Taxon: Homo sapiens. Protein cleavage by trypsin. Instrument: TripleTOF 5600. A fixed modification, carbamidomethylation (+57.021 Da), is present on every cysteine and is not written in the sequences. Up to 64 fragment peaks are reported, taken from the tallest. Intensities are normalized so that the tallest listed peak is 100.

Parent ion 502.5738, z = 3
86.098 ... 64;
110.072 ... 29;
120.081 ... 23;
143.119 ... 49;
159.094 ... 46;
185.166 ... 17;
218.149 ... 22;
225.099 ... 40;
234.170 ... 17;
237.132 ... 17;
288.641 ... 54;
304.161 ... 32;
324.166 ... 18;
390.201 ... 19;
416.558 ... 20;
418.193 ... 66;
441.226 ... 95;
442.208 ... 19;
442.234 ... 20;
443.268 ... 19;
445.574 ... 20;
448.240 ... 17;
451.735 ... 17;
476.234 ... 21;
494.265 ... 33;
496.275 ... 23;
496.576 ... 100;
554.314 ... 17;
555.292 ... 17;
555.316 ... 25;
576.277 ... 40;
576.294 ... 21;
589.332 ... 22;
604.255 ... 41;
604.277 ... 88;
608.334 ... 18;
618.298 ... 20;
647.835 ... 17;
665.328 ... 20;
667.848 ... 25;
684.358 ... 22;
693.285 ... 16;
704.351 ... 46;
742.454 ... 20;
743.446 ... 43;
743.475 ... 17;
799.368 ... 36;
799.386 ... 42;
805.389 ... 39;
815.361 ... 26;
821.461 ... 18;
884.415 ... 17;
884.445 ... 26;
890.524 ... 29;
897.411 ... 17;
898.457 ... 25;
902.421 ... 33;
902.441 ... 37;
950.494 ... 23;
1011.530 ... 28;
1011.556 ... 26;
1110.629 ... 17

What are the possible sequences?
RTCWPTDLEEAK (99%)

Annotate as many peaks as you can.
86.10 is Imm-L/I, 159.09 is Imm-W, 218.15 is y2, 418.19 is b3, 451.74 is y8 2+, 476.23 is y4, 496.58 is precursor-H2O 3+, 604.26 is b4, 704.35 is y6, 805.39 is y7, 884.45 is y8-H2O, 902.44 is y8

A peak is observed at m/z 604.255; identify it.
Identity of m/z 604.255: b4 - the first 4 residues (RTCW), charge 1+.

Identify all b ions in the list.
b3 and b4.